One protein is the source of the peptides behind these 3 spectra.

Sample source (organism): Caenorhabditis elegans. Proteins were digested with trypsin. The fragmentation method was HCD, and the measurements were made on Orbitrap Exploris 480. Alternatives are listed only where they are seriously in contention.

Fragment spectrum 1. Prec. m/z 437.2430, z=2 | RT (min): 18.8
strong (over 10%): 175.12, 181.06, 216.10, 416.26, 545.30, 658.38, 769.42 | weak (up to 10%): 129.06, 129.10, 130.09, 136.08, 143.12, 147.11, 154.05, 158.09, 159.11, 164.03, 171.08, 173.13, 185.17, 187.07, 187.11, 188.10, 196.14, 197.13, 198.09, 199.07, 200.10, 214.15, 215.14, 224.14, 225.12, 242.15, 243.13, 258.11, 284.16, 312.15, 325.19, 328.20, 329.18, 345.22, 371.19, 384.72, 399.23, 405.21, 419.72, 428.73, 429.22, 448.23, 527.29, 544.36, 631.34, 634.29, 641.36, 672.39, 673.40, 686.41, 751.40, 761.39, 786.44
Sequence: SQLEAGIR (prob. 0.99)
Identified fragments: [(129.06, "AG internal"), (158.09, "y1-NH3"), (175.12, "y1"), (188.10, "a2"), (198.09, "b2-H2O"), (199.07, "b2-NH3"), (214.15, "QL-CO internal"), (215.14, "LE-CO internal"), (216.10, "b2"), (225.12, "LE-H2O internal"), (242.15, "QL internal"), (243.13, "LE internal"), (258.11, "EAG internal"), (312.15, "b3-NH3"), (328.20, "y3-NH3"), (329.18, "b3"), (345.22, "y3"), (371.19, "QLE internal"), (384.72, "y7-H2O 2+"), (399.23, "y4-NH3"), (416.26, "y4"), (428.73, "precursor-NH3 2+"), (527.29, "y5-H2O"), (545.30, "y5"), (641.36, "y6-NH3"), (658.38, "y6"), (769.42, "y7-NH3"), (786.44, "y7")]

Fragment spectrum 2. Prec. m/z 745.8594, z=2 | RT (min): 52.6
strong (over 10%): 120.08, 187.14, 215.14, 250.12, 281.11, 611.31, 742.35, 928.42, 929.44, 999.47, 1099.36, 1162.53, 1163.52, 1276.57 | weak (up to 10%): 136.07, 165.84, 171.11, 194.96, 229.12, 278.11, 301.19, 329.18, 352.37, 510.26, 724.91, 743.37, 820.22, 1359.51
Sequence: TLNYAWMTSTFR (prob. 0.99)
Identified fragments: [(120.08, "imm. F"), (136.07, "imm. Y"), (187.14, "a2"), (215.14, "b2"), (250.12, "NY-CO internal"), (278.11, "NY internal"), (301.19, "a3"), (329.18, "b3"), (510.26, "y4"), (611.31, "y5"), (742.35, "y6"), (928.42, "y7"), (999.47, "y8"), (1162.53, "y9"), (1276.57, "y10")]

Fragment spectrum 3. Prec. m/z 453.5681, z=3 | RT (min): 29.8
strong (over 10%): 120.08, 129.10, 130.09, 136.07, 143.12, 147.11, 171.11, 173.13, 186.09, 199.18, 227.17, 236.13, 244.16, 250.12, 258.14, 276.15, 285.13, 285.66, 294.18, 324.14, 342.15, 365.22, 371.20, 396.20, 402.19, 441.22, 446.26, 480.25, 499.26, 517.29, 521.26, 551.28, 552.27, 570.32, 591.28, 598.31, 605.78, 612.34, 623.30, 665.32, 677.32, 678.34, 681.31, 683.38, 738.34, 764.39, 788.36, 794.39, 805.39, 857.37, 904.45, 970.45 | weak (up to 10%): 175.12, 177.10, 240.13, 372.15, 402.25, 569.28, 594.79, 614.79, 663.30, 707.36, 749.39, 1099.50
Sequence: IGFHVQC(cam)AGIEK (prob. 0.99)
Identified fragments: [(120.08, "imm. F"), (129.10, "y1-H2O"), (130.09, "y1-NH3"), (143.12, "a2"), (147.11, "y1"), (171.11, "b2"), (258.14, "y2-H2O"), (276.15, "y2"), (342.15, "GFH internal"), (441.22, "GFHV internal"), (446.26, "y4"), (517.29, "y5"), (521.26, "y9 2+"), (594.79, "y10 2+"), (614.79, "y11-NH3 2+"), (623.30, "y11 2+"), (677.32, "y6"), (788.36, "y7-NH3"), (805.39, "y7"), (904.45, "y8"), (970.45, "b9")]

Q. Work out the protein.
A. Kinetochore protein ndc-80 (ndc-80, Q17635).

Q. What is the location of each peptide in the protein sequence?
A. TLNYAWMTSTFR (199-210), SQLEAGIR (551-558), IGFHVQCAGIEK (576-587).

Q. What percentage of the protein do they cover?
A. A total of 32 of 590 residues (5%).